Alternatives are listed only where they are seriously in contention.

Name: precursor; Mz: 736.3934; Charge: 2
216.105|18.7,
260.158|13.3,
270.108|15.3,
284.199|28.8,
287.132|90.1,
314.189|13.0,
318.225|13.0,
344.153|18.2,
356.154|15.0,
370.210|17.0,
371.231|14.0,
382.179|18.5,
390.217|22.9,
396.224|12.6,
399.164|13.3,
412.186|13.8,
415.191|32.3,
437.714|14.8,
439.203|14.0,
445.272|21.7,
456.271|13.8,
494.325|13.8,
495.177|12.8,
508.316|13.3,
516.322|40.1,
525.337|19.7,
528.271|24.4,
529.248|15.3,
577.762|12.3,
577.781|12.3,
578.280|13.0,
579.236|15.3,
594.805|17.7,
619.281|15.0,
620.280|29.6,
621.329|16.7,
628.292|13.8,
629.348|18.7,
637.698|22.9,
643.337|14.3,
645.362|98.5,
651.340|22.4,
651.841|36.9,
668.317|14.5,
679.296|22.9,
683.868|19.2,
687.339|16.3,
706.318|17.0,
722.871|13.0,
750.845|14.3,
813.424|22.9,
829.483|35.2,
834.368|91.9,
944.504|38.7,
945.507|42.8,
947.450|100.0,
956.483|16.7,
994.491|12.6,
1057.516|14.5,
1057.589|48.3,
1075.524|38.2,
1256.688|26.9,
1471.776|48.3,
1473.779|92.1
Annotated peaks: 445.272 y5, 516.322 y6 +A, 645.362 y7 +E, 829.483 y9 +AL, 944.504 y10 +D, 1057.589 y11 +L, 1256.688 y13 +AQ, 287.132 b3 +SQA, 415.191 b4 +Q, 528.271 b5 +L, 956.483 b9, 371.231 y4-NH3, 683.868 y14-H2O 2+, 270.108 b3-NH3, 1471.776 precursor, 945.507 y10 13C
Best match: SQAQLDALEAGAAVK, 99%
PTMs: none | Theoretical neutral mass: 1470.7678 Da | Error: +3.0 ppm | Matched intensity: 36% | Cleavages seen: 8 of 14 | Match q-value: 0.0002
Likely interfering peptide: AVLLQLQSNDQSR, charge 2, m/z 736.40; its peaks: 284.199 b3, 525.337 b5, 619.281 y5, 834.368 y7, 947.450 y8

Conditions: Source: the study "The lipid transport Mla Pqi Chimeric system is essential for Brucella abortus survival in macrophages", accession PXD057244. Organism(s): Brucella abortus. Sample conditions: material: cell lysate; extract: Strep-tag affinity pull-down of MpcA (MagStrep XT beads). Protein cleavage by trypsin. Instrument for these spectra: timsTOF Pro.